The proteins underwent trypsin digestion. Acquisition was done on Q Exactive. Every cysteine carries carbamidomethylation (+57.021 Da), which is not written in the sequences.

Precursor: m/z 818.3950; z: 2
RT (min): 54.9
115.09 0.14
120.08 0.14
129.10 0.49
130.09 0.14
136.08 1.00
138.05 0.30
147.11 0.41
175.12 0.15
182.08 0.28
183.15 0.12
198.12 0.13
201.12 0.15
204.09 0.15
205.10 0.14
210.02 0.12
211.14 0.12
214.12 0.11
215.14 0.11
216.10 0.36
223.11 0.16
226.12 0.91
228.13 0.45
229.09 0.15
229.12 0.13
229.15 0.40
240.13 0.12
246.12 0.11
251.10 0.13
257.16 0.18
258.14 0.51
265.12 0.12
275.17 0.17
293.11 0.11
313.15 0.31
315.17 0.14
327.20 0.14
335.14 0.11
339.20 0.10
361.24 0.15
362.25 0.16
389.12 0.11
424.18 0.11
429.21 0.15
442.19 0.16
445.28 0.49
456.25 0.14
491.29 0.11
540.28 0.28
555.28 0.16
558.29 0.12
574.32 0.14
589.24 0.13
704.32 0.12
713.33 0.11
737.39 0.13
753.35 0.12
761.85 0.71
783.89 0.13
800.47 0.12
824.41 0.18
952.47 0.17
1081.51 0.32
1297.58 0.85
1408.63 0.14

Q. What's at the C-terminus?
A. K, that is, lysine.

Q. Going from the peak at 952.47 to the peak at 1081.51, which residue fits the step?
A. That is a gap of 129.04, so it matches glutamate (E) (residue mass 129.04).

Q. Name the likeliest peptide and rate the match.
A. IPQSEEGASYEGIQK 99%

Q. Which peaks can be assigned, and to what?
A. {"147.11": "y(1)", "275.17": "y(2)", "445.28": "y(4)", "574.32": "y(5)", "737.39": "y(6)", "824.41": "y(7)", "952.47": "y(9)", "1081.51": "y(10)", "1297.58": "y(12)", "713.33": "y(13) 2+", "761.85": "y(14) 2+", "211.14": "b(2)", "339.20": "b(3)", "555.28": "b(5)", "129.10": "y(1)-H2O", "130.09": "y(1)-NH3", "257.16": "y(2)-H2O", "258.14": "y(2)-NH3", "1408.63": "y(13)-NH3", "704.32": "y(13)-H2O 2+", "183.15": "a(2)", "198.12": "int. PQ-CO", "216.10": "int. QS", "223.11": "int. SY-CO", "226.12": "int. PQ", "251.10": "int. SY", "265.12": "int. YE-CO", "293.11": "int. YE", "313.15": "int. PQS", "442.19": "int. PQSE", "136.08": "imm. Y"}